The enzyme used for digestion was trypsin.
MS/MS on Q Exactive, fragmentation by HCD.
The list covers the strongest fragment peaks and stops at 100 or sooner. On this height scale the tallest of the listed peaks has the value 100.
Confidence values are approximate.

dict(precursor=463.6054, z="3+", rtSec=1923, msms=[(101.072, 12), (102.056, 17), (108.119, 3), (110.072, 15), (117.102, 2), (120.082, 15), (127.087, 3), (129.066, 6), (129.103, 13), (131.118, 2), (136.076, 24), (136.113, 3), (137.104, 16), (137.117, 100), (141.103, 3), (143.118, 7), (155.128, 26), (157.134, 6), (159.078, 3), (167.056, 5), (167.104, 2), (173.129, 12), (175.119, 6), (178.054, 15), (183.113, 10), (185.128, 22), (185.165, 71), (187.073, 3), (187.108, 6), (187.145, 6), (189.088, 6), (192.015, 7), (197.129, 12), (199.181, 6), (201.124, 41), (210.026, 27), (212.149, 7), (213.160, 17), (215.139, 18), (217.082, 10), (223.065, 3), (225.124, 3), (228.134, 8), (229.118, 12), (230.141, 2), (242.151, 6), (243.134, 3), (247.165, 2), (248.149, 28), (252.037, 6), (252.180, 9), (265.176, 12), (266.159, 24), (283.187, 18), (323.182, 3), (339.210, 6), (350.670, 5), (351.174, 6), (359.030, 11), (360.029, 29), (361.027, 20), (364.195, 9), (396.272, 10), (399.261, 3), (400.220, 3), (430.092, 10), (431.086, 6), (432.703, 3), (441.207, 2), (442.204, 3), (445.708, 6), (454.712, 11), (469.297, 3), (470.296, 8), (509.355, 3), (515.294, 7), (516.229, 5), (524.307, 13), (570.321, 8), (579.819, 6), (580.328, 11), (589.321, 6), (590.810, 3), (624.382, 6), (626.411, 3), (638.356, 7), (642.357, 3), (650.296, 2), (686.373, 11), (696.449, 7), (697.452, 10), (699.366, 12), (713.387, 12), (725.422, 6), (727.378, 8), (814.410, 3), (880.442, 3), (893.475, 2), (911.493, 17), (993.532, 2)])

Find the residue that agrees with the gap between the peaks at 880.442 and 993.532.
The separation is 113.090, consistent with leucine or isoleucine (L/I) at residue mass 113.084.

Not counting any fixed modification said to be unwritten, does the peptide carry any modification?
Affirmative: a heavy SILAC label on K4 and a heavy SILAC label on K12.

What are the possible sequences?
{"LVEK[Label:13C(6)15N(2)]GETDLIQK[Label:13C(6)15N(2)]": 0.99}

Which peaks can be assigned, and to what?
155.128 y1, 283.187 y2, 396.272 y3, 509.355 y4, 624.382 y5, 725.422 y6, 911.493 y8, 524.307 y9^2, 638.356 y11^2, 213.160 b2, 880.442 b8, 993.532 b9, 137.117 y1-H2O, 265.176 y2-H2O, 266.159 y2-NH3, 893.475 y8-H2O, 515.294 y9-H2O^2, 579.819 y10-H2O^2, 185.165 a2, 323.182 int. EK[Label:13C(6)15N(2)]G, 101.072 imm(Q), 102.056 imm(E)